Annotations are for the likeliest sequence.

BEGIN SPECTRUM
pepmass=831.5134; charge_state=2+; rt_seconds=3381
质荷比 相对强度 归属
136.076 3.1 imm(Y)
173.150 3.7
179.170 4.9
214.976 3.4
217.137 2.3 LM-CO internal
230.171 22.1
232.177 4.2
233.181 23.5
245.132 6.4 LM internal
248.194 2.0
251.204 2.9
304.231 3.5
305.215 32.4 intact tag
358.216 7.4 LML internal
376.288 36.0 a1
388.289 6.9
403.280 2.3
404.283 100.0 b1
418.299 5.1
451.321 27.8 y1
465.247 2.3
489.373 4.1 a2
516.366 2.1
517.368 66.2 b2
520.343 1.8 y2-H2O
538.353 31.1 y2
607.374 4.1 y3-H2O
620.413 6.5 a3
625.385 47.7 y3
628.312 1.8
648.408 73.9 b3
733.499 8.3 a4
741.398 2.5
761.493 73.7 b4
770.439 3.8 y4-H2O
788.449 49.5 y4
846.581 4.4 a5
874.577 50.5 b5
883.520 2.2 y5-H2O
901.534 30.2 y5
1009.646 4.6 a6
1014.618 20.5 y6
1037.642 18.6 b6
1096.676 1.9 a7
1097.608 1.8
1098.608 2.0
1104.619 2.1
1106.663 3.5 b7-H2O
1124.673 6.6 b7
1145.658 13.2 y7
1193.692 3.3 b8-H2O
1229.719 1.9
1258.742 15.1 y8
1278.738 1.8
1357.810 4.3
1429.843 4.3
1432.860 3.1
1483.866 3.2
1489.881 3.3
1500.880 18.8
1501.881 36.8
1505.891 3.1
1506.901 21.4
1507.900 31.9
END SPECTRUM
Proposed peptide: [TMTpro]-VLMLLYSSK[TMTpro] (99%)
Modified residues: a TMTpro tag on the N-terminus and a TMTpro tag on K9
Precursor error: +2.4 ppm
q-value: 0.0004
Order not fixed by the main ion series: none

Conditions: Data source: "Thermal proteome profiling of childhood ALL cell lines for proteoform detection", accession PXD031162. Derived from Homo sapiens. The sample: material: cells; health: childhood B cell precursor acute lymphoblastic leukemia; extract: soluble protein after heat treatment; fraction: 56. The digestion used trypsin. Mass spectrometer: Q Exactive HF. Fragmentation method: HCD.